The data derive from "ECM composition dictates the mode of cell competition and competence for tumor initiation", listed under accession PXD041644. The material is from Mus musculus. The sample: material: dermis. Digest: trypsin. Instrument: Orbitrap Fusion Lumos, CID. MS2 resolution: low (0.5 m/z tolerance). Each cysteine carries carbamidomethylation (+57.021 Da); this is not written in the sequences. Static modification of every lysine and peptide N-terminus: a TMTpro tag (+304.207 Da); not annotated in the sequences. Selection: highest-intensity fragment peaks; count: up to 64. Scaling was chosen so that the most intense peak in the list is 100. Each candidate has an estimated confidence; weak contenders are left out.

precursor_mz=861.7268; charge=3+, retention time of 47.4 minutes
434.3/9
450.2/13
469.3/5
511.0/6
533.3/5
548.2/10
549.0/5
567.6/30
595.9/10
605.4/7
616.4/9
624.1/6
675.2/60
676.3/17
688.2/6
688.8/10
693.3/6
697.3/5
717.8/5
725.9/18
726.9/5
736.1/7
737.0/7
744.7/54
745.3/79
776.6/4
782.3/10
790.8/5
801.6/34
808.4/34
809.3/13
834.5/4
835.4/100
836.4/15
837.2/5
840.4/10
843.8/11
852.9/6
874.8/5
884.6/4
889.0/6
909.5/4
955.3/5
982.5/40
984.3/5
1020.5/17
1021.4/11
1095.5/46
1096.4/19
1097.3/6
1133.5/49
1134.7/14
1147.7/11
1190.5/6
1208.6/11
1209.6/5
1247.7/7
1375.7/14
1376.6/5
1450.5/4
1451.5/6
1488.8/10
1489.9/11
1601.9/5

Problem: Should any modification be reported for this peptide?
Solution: Yes, specifically oxidation on M13.

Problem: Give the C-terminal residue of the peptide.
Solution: Arginine (R)

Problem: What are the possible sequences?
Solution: EVCDPDIGGQILM(+15.99)CPQCDR
Certainty: 99%

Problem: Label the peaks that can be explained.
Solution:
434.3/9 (b1)
450.2/13 (y3)
469.3/5 (unassigned)
511.0/6 (unassigned)
533.3/5 (b2)
548.2/10 (y8++)
549.0/5 (unassigned)
567.6/30 (b7++)
595.9/10 (y9-H2O++ or b8++)
605.4/7 (unassigned)
616.4/9 (unassigned)
624.1/6 (unassigned)
675.2/60 (y5)
676.3/17 (y5 M+1)
688.2/6 (unassigned)
688.8/10 (unassigned)
693.3/6 (b3)
697.3/5 (y11++)
717.8/5 (unassigned)
725.9/18 (y12++)
726.9/5 (unassigned)
736.1/7 (b11-H2O++)
737.0/7 (unassigned)
744.7/54 (unassigned)
745.3/79 (b11++)
776.6/4 (unassigned)
782.3/10 (y13++)
790.8/5 (unassigned)
801.6/34 (b12++)
808.4/34 (b4)
809.3/13 (b4 M+1)
834.5/4 (unassigned)
835.4/100 (y6)
836.4/15 (y6 M+1)
837.2/5 (unassigned)
840.4/10 (unassigned)
843.8/11 (unassigned)
852.9/6 (unassigned)
874.8/5 (unassigned)
884.6/4 (unassigned)
889.0/6 (unassigned)
909.5/4 (unassigned)
955.3/5 (unassigned)
982.5/40 (y7)
984.3/5 (unassigned)
1020.5/17 (b6)
1021.4/11 (b6 M+1)
1095.5/46 (y8)
1096.4/19 (y8 M+1)
1097.3/6 (unassigned)
1133.5/49 (b7)
1134.7/14 (b7 M+1)
1147.7/11 (b17++)
1190.5/6 (unassigned)
1208.6/11 (y9)
1209.6/5 (y9 M+1)
1247.7/7 (b9)
1375.7/14 (b10)
1376.6/5 (b10 M+1)
1450.5/4 (unassigned)
1451.5/6 (unassigned)
1488.8/10 (b11)
1489.9/11 (b11 M+1)
1601.9/5 (b12)

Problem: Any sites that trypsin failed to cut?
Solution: Count: 0.

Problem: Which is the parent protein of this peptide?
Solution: Anoctamin-6 (Ano6, Q6P9J9), residues 336 to 354.

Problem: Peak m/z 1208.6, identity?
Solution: Peak at m/z 1208.6, assigned y9: the last 9 residues (ILMCPQCDR), charge 1+.